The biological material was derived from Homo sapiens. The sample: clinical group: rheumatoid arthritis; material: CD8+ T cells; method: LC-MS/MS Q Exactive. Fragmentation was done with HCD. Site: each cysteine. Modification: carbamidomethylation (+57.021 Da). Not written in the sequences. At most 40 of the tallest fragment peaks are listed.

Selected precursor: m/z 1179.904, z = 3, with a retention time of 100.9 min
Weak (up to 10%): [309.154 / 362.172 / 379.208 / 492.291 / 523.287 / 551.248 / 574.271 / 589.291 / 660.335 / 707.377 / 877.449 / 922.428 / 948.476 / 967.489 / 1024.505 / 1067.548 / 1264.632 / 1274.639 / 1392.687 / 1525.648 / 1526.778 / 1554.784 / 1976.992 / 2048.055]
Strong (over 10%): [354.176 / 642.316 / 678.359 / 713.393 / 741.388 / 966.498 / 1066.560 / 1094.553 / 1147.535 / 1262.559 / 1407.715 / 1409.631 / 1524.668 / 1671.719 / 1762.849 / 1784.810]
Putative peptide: RDIEQVPQQPTYVQALFDFDPQEDGELGFR
Conf.: 99%
Formula: C158H233N41O52
Monoisotopic mass: 3536.6848 Da
Bond coverage: 15 of 29
Protein: Growth factor receptor-bound protein 2 (GRB2, P62993)
Order not fixed by the main ion series: R1-Q5, P7-Q8, P10-V13, Q14-A15, P21-Q22, E23-D24, G25-E26, G28-R30
Annotation: 1147.535 [y10]; 741.388 [b6]; 1094.553 [b9]; 713.393 [a6]; 678.359 [y6]; 1671.719 [y14]; 354.176 [internal PQQ]; 1409.631 [y12]; 966.498 [b8]; 1524.668 [y13]; 642.316 [b5]; 1784.810 [y15]; 1262.559 [y11]; 1066.560 [a9]; 574.271 [y10++]; 948.476 [b8-H2O]; 492.291 [y4]; 1554.784 [b13]; 922.428 [y8]; 877.449 [b15++]; 379.208 [y3]; 1274.639 [b11-H2O]; 362.172 [internal PTY]; 660.335 [y6-H2O]